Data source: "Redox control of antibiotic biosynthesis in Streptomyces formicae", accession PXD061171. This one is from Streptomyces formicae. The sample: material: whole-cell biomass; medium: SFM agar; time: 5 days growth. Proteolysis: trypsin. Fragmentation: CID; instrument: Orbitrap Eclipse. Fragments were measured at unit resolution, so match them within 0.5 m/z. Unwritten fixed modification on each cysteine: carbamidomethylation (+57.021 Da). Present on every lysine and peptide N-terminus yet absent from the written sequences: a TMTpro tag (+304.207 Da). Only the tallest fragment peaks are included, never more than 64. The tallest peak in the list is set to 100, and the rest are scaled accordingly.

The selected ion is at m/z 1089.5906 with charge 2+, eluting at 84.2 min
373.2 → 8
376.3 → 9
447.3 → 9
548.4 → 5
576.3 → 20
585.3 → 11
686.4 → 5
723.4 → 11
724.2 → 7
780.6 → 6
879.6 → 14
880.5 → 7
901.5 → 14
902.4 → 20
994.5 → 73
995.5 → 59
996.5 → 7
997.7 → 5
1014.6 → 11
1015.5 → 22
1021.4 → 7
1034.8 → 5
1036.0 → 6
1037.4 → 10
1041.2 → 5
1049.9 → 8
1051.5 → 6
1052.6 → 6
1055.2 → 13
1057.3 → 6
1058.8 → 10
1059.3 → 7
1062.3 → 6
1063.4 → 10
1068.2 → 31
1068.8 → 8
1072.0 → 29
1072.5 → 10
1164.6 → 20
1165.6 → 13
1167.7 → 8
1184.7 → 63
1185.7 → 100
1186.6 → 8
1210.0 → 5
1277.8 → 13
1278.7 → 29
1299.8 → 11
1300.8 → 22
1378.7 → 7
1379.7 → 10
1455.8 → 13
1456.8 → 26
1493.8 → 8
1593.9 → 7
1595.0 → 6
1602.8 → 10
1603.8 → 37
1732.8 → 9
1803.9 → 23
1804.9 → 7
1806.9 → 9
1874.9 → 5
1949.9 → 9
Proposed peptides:
* AAEFGVN[+0.9840]GIITNTPDVVR: 99%
Calculated mass: 2177.1653 Da; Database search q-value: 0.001; Source protein: Glycerophosphoryl diester phosphodiesterase (KY5_1899, A0A291Q610); Neutral mass: 2177.167 Da
Annotation: y3 at 373.2 | b1 at 376.3 | b2 at 447.3 | a3 at 548.4 | b3 at 576.3 | y5 at 585.3 | y6 at 686.4 | b4 at 723.4 | b4 iso1 at 724.2 | b6 at 879.6 | b6 iso1 at 880.5 | y8 at 901.5 | b7 at 994.5 | b7 iso1 at 995.5 | y9 at 1014.6 | b8 at 1051.5 | b9 at 1164.6 | b9 iso1 at 1165.6 | y11-NH3 at 1167.7 | y11 at 1184.7 | b10 at 1277.8 | y12 at 1299.8 | b11 at 1378.7 | y14 at 1455.8 | b13 at 1593.9 | b13 iso1 at 1595.0 | y15 at 1602.8